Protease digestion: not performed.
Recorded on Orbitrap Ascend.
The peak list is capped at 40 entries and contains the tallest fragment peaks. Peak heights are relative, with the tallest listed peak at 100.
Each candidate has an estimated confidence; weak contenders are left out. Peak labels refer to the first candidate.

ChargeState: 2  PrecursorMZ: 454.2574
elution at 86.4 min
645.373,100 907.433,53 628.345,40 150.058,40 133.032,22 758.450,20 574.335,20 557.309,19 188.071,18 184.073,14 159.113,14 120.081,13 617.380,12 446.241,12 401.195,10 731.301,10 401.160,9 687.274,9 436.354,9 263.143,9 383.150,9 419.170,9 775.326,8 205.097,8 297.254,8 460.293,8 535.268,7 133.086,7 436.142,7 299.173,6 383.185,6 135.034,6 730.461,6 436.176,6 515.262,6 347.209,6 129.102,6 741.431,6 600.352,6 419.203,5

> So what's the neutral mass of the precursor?
The expression (m/z − 1.00728) × 2 evaluates to 906.500 Da.

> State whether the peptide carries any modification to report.
Negative.

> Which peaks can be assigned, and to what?
150.058 y1 +M, 263.143 y2 +I, 347.209 b3 +KAF, 460.293 b4 +L, 574.335 b5 +N, 645.373 b6 +A, 758.450 b7 +I, 557.309 b5-NH3, 628.345 b6-NH3, 741.431 b7-NH3, 617.380 a6, 730.461 a7, 299.173 LNA internal, 446.241 AFLN internal, 120.081 immonium F

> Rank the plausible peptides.
KAFLNAIM (secure, 99%)

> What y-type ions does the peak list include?
y1 and y2.

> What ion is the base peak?
The ion b6 gives the peak at m/z 645.373; it corresponds to the first 6 residues (KAFLNA), charge 1+.

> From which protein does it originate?
Chromodomain-helicase-DNA-binding protein 5 (CHD5, Q8TDI0), residues 1430 to 1437 (other genes whose proteins hold it: 1).